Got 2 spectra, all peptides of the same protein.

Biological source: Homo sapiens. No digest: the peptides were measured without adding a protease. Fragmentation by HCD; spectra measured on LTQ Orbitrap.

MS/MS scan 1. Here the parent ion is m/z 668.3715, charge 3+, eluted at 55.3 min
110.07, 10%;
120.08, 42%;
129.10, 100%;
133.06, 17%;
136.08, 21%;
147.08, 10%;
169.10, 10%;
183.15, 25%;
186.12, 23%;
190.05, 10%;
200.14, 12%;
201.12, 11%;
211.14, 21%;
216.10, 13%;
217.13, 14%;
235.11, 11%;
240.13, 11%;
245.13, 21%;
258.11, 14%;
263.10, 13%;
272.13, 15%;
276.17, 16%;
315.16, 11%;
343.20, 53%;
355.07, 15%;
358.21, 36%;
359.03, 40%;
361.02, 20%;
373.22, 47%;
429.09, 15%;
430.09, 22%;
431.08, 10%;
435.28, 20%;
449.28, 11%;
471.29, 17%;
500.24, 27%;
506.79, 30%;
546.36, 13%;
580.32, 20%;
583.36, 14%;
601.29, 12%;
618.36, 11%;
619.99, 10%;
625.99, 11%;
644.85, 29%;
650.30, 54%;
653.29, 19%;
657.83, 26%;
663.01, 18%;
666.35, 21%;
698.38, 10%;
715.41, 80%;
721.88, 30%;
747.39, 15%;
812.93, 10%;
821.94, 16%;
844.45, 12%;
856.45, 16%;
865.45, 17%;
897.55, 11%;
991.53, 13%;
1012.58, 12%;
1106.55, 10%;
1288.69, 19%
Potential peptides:
1) GKEKKVNIDFEPFKPIN, probability 0.99
Fragment ions: 120.08 is imm(F), 133.06 is y1, 169.10 is b2-NH3, 186.12 is b2, 315.16 is b3, 343.20 is y3, 358.21 is y6 2+, 373.22 is internal-PFK, 449.28 is b8 2+, 471.29 is y4, 506.79 is b9 2+, 580.32 is b10 2+, 583.36 is internal-PFKPI, 618.36 is y5, 644.85 is b11 2+, 698.38 is y6-NH3, 715.41 is y6, 844.45 is y7, 897.55 is b8, 991.53 is y8, 1012.58 is b9, 1106.55 is y9, 1288.69 is b11

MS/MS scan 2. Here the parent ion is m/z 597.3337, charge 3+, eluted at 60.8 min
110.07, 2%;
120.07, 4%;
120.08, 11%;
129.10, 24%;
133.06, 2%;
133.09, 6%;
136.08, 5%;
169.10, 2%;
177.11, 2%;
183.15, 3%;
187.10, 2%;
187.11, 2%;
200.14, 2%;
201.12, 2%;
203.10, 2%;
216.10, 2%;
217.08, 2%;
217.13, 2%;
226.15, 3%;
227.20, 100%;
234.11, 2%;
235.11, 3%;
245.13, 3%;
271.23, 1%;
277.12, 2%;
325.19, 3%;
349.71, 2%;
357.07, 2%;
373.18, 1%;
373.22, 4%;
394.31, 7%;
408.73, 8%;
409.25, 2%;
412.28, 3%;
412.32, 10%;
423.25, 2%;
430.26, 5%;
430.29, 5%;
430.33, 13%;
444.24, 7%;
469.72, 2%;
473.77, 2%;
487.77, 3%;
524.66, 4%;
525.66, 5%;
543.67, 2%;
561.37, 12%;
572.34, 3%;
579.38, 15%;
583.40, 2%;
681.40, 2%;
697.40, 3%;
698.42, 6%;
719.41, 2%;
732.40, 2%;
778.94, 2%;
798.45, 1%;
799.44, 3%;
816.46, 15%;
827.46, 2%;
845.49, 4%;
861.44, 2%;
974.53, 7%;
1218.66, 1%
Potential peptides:
1) KKVNIDFEPFKPINT, probability 0.99
Fragment ions: 120.07 is y1, 120.08 is imm(F), 129.10 is b2 2+, 216.10 is y2-H2O, 217.08 is y2-NH3, 234.11 is y2, 325.19 is internal-PIN, 349.71 is b6 2+, 373.22 is internal-PFK, 408.73 is y7 2+, 423.25 is b7 2+, 444.24 is y4, 487.77 is b8 2+, 572.34 is y5, 681.40 is b6-NH3, 697.40 is internal-PFKPIN, 698.42 is b6, 719.41 is y6, 778.94 is b13 2+, 798.45 is y7-H2O, 799.44 is y7-NH3, 816.46 is y7, 845.49 is b7, 974.53 is b8, 1218.66 is b10

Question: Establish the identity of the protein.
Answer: Eukaryotic peptide chain release factor subunit 1 (ETF1, P62495).

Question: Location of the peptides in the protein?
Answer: GKEKKVNIDFEPFKPIN (105-121), KKVNIDFEPFKPINT (108-122).

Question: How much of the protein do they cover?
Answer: Of the 437 residues in the protein, the peptides cover 18, or 4%.